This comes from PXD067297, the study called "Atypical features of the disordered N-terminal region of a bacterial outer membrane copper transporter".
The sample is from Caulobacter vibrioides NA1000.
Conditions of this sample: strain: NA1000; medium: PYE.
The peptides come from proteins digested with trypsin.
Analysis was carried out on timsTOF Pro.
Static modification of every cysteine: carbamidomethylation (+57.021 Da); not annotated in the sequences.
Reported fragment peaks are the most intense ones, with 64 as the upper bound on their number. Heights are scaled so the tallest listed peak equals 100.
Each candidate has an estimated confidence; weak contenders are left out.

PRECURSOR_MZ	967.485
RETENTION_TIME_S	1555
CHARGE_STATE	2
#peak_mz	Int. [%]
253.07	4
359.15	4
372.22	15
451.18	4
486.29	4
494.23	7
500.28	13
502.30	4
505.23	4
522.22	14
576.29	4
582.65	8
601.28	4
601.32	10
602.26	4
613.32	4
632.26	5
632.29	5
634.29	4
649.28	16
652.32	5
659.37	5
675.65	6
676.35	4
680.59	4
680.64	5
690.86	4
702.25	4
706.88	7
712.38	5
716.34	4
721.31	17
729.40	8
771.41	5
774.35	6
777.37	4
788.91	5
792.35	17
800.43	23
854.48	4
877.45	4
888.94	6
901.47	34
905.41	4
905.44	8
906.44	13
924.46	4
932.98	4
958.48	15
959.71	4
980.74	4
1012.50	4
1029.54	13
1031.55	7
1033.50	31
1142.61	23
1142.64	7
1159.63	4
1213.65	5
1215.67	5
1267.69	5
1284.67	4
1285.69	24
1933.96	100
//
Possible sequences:
- ASQ(deam)AYQAALQTAQTQGPAK | probable, 95%
Theoretical neutral mass: 1932.9541 Da | Intensity explained: 60% | Bonds covered: 11 of 18 | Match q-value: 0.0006 | Protein match: Conserved hypothetical membrane protein (CCNA_01724, A0A0H3C8N5) | Species: Caulobacter vibrioides | Order not shown by the fragments: A1-A4, Q6-A7, G16-K19
Ions assigned: 1933.96 -> p; 901.47 -> y9; 1033.50 -> b10; 800.43 -> y8; 1142.61 -> y11; 721.31 -> b7; 792.35 -> b8; 372.22 -> y4; 958.48 -> p-H2O^2; 522.22 -> b5; 1029.54 -> y10; 500.28 -> y5; 601.32 -> y6; 905.44 -> b9; 729.40 -> y7; 706.88 -> y14^2; 1213.65 -> y12; 632.26 -> b6-H2O; 359.15 -> b4; 1012.50 -> y10-NH3